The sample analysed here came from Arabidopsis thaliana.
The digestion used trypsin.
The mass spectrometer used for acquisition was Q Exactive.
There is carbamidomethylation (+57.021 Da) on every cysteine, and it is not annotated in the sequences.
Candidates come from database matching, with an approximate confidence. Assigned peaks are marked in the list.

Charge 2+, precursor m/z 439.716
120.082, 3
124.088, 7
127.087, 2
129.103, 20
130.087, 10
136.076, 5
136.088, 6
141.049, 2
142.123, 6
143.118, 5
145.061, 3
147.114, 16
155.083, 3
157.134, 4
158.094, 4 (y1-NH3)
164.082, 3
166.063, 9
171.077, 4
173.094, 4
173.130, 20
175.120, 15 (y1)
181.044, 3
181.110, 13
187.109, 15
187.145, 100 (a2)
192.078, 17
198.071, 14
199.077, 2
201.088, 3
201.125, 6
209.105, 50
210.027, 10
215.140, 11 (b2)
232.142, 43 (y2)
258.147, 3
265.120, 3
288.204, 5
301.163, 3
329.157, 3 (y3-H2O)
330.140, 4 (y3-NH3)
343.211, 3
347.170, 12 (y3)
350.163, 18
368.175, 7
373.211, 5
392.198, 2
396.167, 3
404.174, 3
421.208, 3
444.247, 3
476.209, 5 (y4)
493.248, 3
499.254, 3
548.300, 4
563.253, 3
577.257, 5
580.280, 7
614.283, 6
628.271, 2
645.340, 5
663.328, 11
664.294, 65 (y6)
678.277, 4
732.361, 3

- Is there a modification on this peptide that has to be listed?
  None.

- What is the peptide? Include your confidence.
  1) TITSEDGR	secure, 99%